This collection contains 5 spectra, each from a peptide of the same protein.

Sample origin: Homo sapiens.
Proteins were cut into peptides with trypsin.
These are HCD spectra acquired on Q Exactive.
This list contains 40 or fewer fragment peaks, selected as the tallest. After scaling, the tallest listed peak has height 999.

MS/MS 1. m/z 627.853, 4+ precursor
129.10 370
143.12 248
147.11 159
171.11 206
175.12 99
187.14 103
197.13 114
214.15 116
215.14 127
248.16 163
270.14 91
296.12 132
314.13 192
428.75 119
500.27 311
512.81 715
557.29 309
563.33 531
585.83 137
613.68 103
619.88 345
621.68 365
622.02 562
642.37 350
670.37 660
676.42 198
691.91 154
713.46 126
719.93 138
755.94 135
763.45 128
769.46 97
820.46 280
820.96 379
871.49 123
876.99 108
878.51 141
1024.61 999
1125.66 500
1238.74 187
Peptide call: AVKEEIPTDSSLITPVDRPVLTK
Estimated probability: 0.99
Explained peaks:
129.10	y1-H2O+
143.12	a2+
147.11	y1+
171.11	b2+
187.14	internal IT-CO
197.13	internal PV
215.14	internal IT
248.16	y2+
270.14	b5-H2O++
296.12	internal PTD-H2O
314.13	internal PTD
500.27	internal KEEI
512.81	y9++
557.29	b5+
563.33	y10++
613.68	y17+++
619.88	y11++
670.37	b6+
676.42	y12++
713.46	y6+
719.93	y13++
763.45	y14++
820.96	y15++
871.49	y16++
1024.61	y9+
1125.66	y10+
1238.74	y11+

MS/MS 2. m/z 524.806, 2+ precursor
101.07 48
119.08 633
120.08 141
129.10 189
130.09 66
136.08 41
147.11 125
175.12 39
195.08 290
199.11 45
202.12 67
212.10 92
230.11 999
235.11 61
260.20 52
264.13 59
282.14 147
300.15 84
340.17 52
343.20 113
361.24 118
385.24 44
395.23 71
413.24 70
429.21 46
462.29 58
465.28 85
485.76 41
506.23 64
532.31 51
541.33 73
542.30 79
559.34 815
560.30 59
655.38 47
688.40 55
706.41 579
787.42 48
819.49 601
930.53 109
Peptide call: TQIFPTTIK
Estimated probability: 0.99
Explained peaks:
101.07	immonium Q
120.08	immonium F
129.10	y1-H2O+
130.09	y1-NH3+
147.11	y1+
199.11	internal PT
202.12	a2+
212.10	b2-H2O+
230.11	b2+
260.20	y2+
282.14	internal PTT-H2O
300.15	internal PTT
343.20	b3+
361.24	y3+
413.24	internal PTTI
462.29	y4+
465.28	y8-H2O++
541.33	y5-H2O+
559.34	y5+
688.40	y6-H2O+
706.41	y6+
819.49	y7+
930.53	y8-NH3+

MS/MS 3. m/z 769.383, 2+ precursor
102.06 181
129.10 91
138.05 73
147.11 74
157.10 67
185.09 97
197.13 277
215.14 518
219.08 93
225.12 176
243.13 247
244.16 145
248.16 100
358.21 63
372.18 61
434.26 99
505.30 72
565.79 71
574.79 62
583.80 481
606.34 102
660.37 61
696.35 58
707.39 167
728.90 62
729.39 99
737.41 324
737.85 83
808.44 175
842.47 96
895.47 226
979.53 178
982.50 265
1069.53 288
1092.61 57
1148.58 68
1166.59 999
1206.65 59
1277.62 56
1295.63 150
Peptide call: EIEPSSSTTTASVTK
Estimated probability: 0.99
Explained peaks:
102.06	a1+
129.10	y1-H2O+
147.11	y1+
157.10	internal PS-CO
185.09	internal PS
215.14	a2+
225.12	b2-H2O+
243.13	b2+
248.16	y2+
372.18	b3+
434.26	y4+
505.30	y5+
574.79	y12-H2O++
583.80	y12++
606.34	y6+
696.35	y14-NH3++
707.39	y7+
808.44	y8+
895.47	y9+
982.50	y10+
1069.53	y11+
1148.58	y12-H2O+
1166.59	y12+
1277.62	y13-H2O+
1295.63	y13+
Looks chimeric with: AM[+15.9949]INLHIQKDNPK [z=2] - b2+ 219.08, y2+ 244.16, y3+ 358.21, y6+ 729.39, y7+ 842.47, y8+ 979.53, y9+ 1092.61, y10+ 1206.65

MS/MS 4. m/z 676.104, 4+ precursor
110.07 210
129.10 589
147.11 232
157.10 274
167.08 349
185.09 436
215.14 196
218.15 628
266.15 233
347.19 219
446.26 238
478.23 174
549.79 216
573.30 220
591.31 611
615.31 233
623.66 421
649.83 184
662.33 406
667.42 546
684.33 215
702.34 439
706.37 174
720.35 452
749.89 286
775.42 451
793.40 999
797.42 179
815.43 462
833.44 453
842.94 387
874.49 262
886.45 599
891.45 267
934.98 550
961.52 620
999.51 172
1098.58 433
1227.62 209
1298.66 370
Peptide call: EIKFDSLPSVSSIAEHSVLSEVEAK
Estimated probability: 0.99
Explained peaks:
110.07	immonium H
129.10	y1-H2O+
147.11	y1+
157.10	internal PS-CO
167.08	internal PS-H2O
185.09	internal PS
215.14	a2+
218.15	y2+
347.19	y3+
446.26	y4+
478.23	internal KFDS
549.79	y10++
615.31	b5-H2O+
623.66	y18+++
649.83	y12++
662.33	y6+
702.34	b6-H2O+
706.37	y13++
720.35	b6+
749.89	y14++
775.42	y7+
793.40	y15++
815.43	b7-H2O+
833.44	b7+
842.94	y16++
874.49	y8+
886.45	y17++
934.98	y18++
961.52	y9+
999.51	b9-H2O+
1098.58	y10+
1227.62	y11+
1298.66	y12+

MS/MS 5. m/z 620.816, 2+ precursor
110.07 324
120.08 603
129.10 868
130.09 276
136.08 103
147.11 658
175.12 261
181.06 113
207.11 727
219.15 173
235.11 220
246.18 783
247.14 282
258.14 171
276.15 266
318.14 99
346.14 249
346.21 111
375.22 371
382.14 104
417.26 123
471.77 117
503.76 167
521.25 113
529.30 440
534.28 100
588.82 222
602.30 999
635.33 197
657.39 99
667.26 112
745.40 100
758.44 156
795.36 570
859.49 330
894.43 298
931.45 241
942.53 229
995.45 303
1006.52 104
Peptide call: SFM[+15.9949]TTKPADVK
Estimated probability: 0.99
Explained peaks:
120.08	immonium F
129.10	y1-H2O+
130.09	y1-NH3+
147.11	y1+
207.11	a2+
235.11	b2+
246.18	y2+
318.14	b3-CH4SO+
382.14	b3+
471.77	y9-CH4SO++
503.76	y9++
529.30	y5+
588.82	prec-CH4SO++
758.44	y7+
859.49	y8+
931.45	b9-CH4SO+
942.53	y9-CH4SO+
995.45	b9+
1006.52	y9+

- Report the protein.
  Cardiomyopathy-associated protein 5 (CMYA5, Q8N3K9).